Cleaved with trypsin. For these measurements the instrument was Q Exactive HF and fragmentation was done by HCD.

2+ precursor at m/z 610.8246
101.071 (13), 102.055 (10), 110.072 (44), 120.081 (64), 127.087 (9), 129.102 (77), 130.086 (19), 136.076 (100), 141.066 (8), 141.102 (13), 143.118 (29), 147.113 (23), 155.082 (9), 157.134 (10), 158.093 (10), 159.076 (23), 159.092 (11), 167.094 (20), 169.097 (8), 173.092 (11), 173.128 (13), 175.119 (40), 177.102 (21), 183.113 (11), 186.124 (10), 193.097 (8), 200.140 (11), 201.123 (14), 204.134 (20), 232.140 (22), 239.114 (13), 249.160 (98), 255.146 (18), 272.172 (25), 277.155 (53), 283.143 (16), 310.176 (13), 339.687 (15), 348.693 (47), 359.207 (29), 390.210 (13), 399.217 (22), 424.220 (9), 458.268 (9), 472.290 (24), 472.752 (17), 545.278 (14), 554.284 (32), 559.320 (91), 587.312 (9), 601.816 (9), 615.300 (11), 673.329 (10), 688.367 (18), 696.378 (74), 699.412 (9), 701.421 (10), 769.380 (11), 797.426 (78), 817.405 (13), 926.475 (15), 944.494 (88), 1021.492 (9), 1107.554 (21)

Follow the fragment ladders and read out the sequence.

Charge 2+ and m/z 610.8246 put the neutral mass of the precursor at 1219.635 Da.

Reading from the C-terminal end, the y series starts at water plus a proton (19.018):
y1 175.119: +156.101 = R
y2 272.172: +97.053 = P
y3 359.207: +87.035 = S
y4 472.290: +113.083 = L/I
y5 559.320: +87.030 = S
y6 696.378: +137.058 = H
y7 797.426: +101.048 = T
y8 944.494: +147.068 = F
y9 1107.554: +163.060 = Y
Mass difference, last y ion to MH+: 113.09 = L/I

b ladder as read from the N-terminus, with a proton (1.007) as the base:
b2 277.155: +276.148 = maybe L/I + Y; order not shown
b3 424.220: +147.065 = F

Calculated mass 1219.635 Da; matched peptide IYFTHSLSPR. Caveat: nothing in these steps tells L from I.

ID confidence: 99%
Fragment annotation:
mz,ion
110.072,immonium H
120.081,immonium F
136.076,immonium Y
158.093,y1-NH3
173.128,int(SL-CO)
175.119,y1
183.113,int(SL-H2O)
201.123,int(SL)
239.114,int(TH)
249.160,a2
255.146,y2-NH3
272.172,y2
277.155,b2
339.687,y6-H2O^2
348.693,y6^2
359.207,y3
390.210,y7-H2O^2
399.217,y7^2
424.220,b3
472.290,y4
472.752,y8^2
545.278,y9-H2O^2
554.284,y9^2
559.320,y5
601.816,prec-H2O^2
696.378,y6
797.426,y7
944.494,y8
1107.554,y9